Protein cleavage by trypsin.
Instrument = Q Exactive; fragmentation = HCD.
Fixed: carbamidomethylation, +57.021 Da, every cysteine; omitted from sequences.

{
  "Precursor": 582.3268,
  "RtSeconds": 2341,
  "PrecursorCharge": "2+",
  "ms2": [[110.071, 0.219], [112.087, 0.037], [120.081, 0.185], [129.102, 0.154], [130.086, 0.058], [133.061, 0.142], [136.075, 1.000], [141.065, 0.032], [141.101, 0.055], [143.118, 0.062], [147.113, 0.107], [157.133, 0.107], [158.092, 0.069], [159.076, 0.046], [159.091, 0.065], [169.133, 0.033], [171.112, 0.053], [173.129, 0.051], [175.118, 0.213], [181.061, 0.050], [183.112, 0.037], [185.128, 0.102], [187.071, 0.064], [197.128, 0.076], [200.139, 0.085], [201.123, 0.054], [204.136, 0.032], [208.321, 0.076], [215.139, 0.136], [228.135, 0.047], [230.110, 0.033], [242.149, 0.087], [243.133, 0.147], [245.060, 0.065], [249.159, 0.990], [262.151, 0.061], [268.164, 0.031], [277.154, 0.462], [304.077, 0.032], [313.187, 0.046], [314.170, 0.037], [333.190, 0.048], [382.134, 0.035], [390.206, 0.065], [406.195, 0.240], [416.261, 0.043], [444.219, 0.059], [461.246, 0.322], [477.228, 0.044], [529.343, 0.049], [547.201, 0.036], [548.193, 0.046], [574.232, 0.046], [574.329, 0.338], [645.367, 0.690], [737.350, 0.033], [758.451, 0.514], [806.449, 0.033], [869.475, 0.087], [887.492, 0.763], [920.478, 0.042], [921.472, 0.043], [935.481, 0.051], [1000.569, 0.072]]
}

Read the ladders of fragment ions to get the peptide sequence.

The precursor at m/z 582.3268, charge 2+, has a neutral mass of 1162.639 Da.

With water plus a proton (19.018) as the starting point, the y ladder from the C-terminus reads:
y1 175.118: +156.100 = R
y2 262.151: +87.033 = S
y3 390.206: +128.055 = Q
y4 461.246: +71.040 = A
y5 574.329: +113.083 = L/I
y6 645.367: +71.038 = A
y7 758.451: +113.084 = L/I
y8 887.492: +129.041 = E
y9 1000.569: +113.077 = L/I
What is left from the last y ion to MH+: 163.08 = Y

From a start of one proton (1.007), the b ions read from the N-terminal end:
b2 277.154: +276.147 = maybe L/I + Y; order not shown
b3 406.195: +129.041 = E

Peptide matched to the spectrum: YLEIALAQSR, computed mass 1162.635 Da. Note that the steps do not separate L from I.

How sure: 99%
Fragment ions: immonium R-NH3 at 112.087; immonium Y at 136.075; internal IA-CO at 157.133; y1-NH3+ at 158.092; y1+ at 175.118; internal IA at 185.128; internal LE-CO at 215.139; internal LE at 243.133; a2+ at 249.159; y2+ at 262.151; b2+ at 277.154; internal LAQ at 313.187; internal EIA at 314.170; y3+ at 390.206; b3+ at 406.195; y4-NH3+ at 444.219; y4+ at 461.246; y5+ at 574.329; y6+ at 645.367; y7+ at 758.451; y8-H2O+ at 869.475; y8+ at 887.492; y9+ at 1000.569